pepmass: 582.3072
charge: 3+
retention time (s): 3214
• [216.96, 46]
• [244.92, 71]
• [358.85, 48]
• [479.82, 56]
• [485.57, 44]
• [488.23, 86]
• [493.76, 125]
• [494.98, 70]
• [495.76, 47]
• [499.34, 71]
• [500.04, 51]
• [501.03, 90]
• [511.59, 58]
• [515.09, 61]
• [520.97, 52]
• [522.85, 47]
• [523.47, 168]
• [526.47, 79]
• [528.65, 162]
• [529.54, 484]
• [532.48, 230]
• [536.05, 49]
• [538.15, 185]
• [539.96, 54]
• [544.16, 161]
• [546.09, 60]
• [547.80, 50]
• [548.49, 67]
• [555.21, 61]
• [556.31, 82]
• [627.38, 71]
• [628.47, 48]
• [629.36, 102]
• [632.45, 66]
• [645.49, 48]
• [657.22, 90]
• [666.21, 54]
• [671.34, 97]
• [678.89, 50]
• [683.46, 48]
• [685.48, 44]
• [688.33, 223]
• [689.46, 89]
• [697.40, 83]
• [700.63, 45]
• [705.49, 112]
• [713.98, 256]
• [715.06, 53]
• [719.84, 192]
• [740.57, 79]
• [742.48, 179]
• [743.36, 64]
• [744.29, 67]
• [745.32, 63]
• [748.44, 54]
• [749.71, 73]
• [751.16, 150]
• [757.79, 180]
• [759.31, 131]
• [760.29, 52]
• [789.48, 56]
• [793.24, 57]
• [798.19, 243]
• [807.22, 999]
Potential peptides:
- DENEKKELAGKLASVN, probability 99%
Modifications: none
Chemical formula: C73H125N21O28
Calculated mass: 1743.9003 Da
Protein's organism: Schizosaccharomyces pombe
Measured neutral mass: 1743.900 Da
Fragment ions:
- 807.22: b15++
- 529.54: b9++
- 713.98: b13++
- 688.33: y7
- 757.79: b14++
- 544.16: y15+++
- 751.16: y14++
- 759.31: y8
- 493.76: b8++
- 629.36: y12++
- 671.34: y7-NH3
- 501.03: y14+++ or y10++
- 689.46: y7 isotope
- 488.23: b4
- 556.31: y11-H2O++
- 744.29: b6
- 760.29: y8 isotope

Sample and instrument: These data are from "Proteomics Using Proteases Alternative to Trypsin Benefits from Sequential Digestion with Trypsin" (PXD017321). Material from Schizosaccharomyces pombe OY26 was analysed. The study compares proteases alternative to trypsin (elastase, AspN, GluC, chymotrypsin, proteinase K), alone or in sequential digestion with trypsin, for protein identification and sequence coverage in fission yeast whole cell lysates. The runs deposited here are replicate digests of one lysate with AspN or GluC. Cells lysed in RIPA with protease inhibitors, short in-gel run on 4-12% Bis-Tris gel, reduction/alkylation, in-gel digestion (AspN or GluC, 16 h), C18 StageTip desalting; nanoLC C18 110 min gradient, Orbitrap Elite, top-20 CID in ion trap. Sample conditions: strain: oy26; material: whole cell lysate; extract: in-gel digest with AspN. Proteins were digested with Asp-N. How were the spectra acquired? On LTQ Orbitrap Elite, using CID. The fragment scans are low resolution (about ±0.5 m/z).